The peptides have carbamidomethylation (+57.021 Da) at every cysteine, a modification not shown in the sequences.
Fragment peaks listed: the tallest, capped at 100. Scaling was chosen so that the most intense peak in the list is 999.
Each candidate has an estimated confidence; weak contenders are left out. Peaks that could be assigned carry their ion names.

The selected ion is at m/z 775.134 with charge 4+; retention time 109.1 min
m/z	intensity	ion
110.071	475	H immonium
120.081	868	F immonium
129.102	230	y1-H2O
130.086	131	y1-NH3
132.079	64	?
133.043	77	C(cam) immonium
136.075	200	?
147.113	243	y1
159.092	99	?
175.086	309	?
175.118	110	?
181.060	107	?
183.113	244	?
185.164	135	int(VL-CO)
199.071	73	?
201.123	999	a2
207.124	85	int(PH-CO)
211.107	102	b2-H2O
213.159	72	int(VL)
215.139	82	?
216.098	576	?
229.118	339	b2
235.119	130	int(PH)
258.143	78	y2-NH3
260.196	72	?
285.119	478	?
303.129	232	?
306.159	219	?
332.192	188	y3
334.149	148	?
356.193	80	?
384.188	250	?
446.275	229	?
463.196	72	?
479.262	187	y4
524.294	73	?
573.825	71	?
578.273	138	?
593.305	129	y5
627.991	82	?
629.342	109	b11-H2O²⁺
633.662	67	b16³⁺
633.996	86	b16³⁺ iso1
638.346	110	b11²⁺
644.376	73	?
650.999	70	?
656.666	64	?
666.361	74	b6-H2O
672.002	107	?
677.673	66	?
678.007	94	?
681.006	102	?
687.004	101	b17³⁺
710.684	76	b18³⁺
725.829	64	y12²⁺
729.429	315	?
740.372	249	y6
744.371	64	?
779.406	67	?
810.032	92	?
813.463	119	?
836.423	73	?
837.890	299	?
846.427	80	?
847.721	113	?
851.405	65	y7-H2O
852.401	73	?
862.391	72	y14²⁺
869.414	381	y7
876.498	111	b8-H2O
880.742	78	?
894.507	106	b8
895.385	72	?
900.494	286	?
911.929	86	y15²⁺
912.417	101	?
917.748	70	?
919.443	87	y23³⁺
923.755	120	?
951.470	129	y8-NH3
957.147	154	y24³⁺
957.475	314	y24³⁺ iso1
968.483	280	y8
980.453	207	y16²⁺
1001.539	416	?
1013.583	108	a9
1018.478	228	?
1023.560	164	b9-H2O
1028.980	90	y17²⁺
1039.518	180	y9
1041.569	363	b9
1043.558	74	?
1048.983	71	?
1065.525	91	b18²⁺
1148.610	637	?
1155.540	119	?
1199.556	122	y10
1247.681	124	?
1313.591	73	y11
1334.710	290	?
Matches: {"EVLADRPLFPHVLCHNCAVEFNFGQK": "99%"}
Mods: only the fixed ones; Formula: C139H209N39O38S2; Theoretical neutral mass: 3096.5062 Da; Explained intensity: 50%; Bonds covered: 18 of 25; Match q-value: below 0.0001; Protein match: Heterogeneous nuclear ribonucleoprotein U (Hnrnpu, Q8VEK3); Residues: 413-438; Precursor neutral mass: 3096.507 Da

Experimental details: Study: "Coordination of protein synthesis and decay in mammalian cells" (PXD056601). The sample analysed here came from Mus musculus. Digestion protease: trypsin. MS2 spectra: HCD, acquired on Orbitrap Exploris 480.